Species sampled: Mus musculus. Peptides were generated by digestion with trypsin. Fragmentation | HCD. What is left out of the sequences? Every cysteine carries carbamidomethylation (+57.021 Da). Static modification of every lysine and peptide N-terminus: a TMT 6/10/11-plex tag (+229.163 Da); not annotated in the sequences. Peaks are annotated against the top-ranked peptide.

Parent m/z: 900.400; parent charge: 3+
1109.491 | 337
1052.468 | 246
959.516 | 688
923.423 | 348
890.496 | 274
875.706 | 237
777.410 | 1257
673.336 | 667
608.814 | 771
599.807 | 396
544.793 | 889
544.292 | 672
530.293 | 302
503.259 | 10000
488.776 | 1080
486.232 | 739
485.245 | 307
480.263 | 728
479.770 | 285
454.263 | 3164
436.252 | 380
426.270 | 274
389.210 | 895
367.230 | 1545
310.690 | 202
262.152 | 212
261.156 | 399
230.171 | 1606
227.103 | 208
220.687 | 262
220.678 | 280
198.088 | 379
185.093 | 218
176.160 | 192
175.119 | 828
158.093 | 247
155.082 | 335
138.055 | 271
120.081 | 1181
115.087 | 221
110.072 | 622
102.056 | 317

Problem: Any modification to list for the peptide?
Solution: Yes, the peptide is modified: phosphorylation on S7.

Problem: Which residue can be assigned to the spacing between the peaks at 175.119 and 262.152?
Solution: A residue mass of 87.032, that of serine (S), matches the observed gap of 87.033.

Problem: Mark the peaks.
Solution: 102.06 imm E, 110.07 imm H, 120.08 imm F, 155.08 int PG, 158.09 y1-NH3+, 175.12 y1+, 185.09 int SP, 227.10 int PE, 230.17 cleaved tag, 262.15 y2+, 367.23 b1+, 389.21 b5++, 426.27 a2+, 436.25 b2-H2O+, 454.26 b2+, 480.26 b7-H3PO4++, 485.25 y5-H2O+, 486.23 y5-NH3+, 503.26 y5+, 544.29 b8-H3PO4++, 544.79 b8-H3PO4++ iso1, 608.81 b9-H3PO4++, 673.34 b10-H3PO4++, 777.41 b5+, 890.50 b6+, 923.42 y9+, 959.52 b7-H3PO4+, 1052.47 y10+, 1109.49 y11+

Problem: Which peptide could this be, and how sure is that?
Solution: HSPPELS[+79.9663]QEEFGESFADPGSSR (prob. 99%)

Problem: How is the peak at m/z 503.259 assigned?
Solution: The m/z 503.259 peak is y5+, meaning the last 5 residues (PGSSR), charge 1+.

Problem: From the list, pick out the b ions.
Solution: b1, b2, b5 and b6.